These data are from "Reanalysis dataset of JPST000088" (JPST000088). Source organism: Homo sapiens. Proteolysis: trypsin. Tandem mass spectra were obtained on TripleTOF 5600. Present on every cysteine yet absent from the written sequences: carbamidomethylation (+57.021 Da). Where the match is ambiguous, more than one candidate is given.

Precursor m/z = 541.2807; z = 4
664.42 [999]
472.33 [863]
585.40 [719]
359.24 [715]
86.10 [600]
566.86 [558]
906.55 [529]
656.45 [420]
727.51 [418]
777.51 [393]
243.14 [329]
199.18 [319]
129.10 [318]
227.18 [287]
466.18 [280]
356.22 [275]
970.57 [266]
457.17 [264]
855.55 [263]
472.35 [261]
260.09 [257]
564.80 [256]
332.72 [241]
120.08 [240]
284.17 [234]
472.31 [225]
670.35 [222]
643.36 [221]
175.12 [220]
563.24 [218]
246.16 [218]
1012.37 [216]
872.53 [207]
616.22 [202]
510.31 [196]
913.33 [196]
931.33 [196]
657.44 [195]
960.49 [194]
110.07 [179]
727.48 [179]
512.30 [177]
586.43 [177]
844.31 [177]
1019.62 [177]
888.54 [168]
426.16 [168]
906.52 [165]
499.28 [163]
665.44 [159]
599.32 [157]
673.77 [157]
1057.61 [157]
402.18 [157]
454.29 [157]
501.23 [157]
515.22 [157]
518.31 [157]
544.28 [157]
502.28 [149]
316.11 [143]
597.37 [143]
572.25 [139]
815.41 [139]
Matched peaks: 110.07 = imm(H), 129.10 = y1-H2O, 284.17 = y2, 332.72 = y6++, 356.22 = internal LLE, 454.29 = y4, 457.17 = b9-H2O++, 466.18 = b9++, 510.31 = y9++, 518.31 = internal PIGLH, 563.24 = b11-H2O++, 566.86 = y10++, 572.25 = b11++, 616.22 = b6, 664.42 = y6, 777.51 = y7, 844.31 = b8, 888.54 = y8-H2O, 906.55 = y8, 913.33 = b9-H2O, 931.33 = b9, 1012.37 = b10-H2O, 1019.62 = y9
Best candidate: SSHCGSNNSVLLELPIGLHK (99%)
Molecular formula: C92H152N28O30S; Monoisotopic mass: 2161.0950 Da; Precursor mass error: -0.6 ppm; Share of listed intensity explained: 38%; Backbone bonds with an ion: 10 of 19; Source protein: Rho GTPase-activating protein 35 (ARHGAP35, Q9NRY4); Position in protein: 811-830; Protein's organism: Homo sapiens; Neutral mass: 2161.094 Da